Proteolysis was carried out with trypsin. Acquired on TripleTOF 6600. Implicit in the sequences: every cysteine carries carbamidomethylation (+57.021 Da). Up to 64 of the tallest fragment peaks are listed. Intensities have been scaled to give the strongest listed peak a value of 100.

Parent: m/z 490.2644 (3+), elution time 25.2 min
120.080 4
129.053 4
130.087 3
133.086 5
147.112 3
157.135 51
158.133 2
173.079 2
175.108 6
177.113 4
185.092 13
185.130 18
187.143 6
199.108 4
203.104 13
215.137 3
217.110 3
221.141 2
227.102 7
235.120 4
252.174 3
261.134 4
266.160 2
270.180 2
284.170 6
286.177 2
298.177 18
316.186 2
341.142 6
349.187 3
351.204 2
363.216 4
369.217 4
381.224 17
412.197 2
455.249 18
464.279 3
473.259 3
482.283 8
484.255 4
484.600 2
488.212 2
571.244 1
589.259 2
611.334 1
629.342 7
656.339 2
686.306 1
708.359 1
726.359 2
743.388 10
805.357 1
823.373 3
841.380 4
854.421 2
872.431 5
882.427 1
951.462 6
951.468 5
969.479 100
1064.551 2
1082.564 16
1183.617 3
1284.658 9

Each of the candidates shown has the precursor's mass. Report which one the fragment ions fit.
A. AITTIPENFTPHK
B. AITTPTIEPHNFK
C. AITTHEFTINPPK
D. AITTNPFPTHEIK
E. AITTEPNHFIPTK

It's A: AITTIPENFTPHK. Matched fragment ions of the b and y series: 12 for A, 6 for B, 7 for C, 6 for D and 6 for E.

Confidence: 99%
Ions assigned:
- 147.112: y1
- 284.170: y2
- 381.224: y3
- 629.342: y5
- 743.388: y6
- 872.431: y7
- 969.479: y8
- 1082.564: y9
- 1183.617: y10
- 1284.658: y11
- 185.130: b2
- 286.177: b3
- 130.087: y1-17
- 266.160: y2-18
- 363.216: y3-18
- 611.334: y5-18
- 726.359: y6-17
- 854.421: y7-18
- 951.468: y8-18
- 1064.551: y9-18
- 369.217: b4-18
- 157.135: a2
- 484.255: p-18^3
- 175.108: int TT-28
- 185.092: int TT-18
- 199.108: int TP
- 203.104: int TT
- 227.102: int PE
- 235.120: int PH
- 298.177: int ITT-18
- 316.186: int ITT
- 488.212: int PENF
- 589.259: int PENFT
- 120.080: imm(F)